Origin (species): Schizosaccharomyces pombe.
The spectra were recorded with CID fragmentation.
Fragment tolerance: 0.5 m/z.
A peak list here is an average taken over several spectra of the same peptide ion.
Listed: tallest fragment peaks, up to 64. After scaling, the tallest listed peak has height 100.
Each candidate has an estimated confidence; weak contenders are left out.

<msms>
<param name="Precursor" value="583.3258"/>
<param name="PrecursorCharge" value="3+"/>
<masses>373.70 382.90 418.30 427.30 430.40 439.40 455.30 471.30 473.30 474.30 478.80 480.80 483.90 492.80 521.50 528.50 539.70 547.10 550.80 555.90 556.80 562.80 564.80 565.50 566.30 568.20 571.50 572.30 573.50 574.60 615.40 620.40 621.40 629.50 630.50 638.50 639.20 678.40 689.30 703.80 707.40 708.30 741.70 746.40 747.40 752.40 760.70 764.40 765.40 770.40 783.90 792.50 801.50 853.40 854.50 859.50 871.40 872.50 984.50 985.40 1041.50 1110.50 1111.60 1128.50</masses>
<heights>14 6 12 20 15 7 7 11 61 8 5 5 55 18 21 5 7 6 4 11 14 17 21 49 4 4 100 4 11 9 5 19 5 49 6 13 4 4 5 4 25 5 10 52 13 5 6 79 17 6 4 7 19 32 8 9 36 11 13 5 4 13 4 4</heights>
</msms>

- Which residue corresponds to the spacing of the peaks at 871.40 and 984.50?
  A difference of 113.10 is observed; it matches leucine or isoleucine (L/I), residue mass 113.08.

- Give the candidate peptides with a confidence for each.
  1. LPLFPTTTIGSFPQTK (0.99)

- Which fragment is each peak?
  473.30 y4, 620.40 y5 +F, 707.40 y6 +S, 764.40 y7 +G, 382.90 y7++, 439.40 y8++ +I, 471.30 b4, 770.40 b7 +PTT, 871.40 b8 +T, 984.50 b9 +I, 492.80 b9++, 1041.50 b10 +G, 521.50 b10++, 1128.50 b11 +S, 564.80 b11++, 638.50 b12++ +F, 801.50 b15++ +PQT, 455.30 y4-H2O, 689.30 y6-H2O, 746.40 y7-H2O, 859.50 y8-H2O, 430.40 y8-H2O++, 480.80 y9-H2O++, 752.40 b7-H2O, 427.30 b8-H2O++, 483.90 b9-H2O++, 555.90 b11-H2O++, 629.50 b12-H2O++, 792.50 b15-H2O++, 474.30 y4 13C, 621.40 y5 13C, 708.30 y6 13C, 765.40 y7 13C, 872.50 b8 13C, 985.40 b9 13C

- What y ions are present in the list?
  y4, y5, y6, y7 and y8.

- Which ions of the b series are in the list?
  b4, b7, b8, b9, b10, b11, b12 and b15.